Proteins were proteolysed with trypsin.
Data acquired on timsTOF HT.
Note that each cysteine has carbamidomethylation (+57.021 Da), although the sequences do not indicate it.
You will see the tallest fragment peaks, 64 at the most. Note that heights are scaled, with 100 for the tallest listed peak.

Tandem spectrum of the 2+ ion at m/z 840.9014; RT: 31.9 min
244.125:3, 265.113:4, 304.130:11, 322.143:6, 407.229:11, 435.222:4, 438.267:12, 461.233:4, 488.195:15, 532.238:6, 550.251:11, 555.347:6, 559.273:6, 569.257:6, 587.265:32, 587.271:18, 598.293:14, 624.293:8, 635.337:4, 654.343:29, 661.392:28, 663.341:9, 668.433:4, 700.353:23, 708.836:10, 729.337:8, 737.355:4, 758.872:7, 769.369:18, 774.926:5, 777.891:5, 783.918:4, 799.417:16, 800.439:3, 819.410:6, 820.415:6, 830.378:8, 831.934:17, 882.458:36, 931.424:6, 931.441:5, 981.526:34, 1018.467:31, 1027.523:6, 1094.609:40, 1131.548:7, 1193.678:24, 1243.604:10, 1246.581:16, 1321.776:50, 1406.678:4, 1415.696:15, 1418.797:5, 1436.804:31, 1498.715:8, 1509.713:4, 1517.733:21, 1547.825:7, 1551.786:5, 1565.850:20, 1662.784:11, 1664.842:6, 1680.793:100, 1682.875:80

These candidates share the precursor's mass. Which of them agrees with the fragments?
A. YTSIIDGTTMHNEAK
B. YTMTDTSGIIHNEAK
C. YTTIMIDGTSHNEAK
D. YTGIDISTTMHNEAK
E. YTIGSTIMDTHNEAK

Choice D, YTGIDISTTMHNEAK.

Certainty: firm
Identified fragments: 265.113 (b2), 304.130 (b3-H2O), 322.143 (b3), 407.229 (a4), 435.222 (b4), 461.233 (y4), 532.238 (b5-H2O), 550.251 (b5), 598.293 (y5), 635.337 (a6), 663.341 (b6), 708.836 (y13++), 729.337 (y6), 830.378 (y7), 931.424 (y8), 1018.467 (y9), 1131.548 (y10), 1246.581 (y11), 1517.733 (y14), 1680.793 (precursor)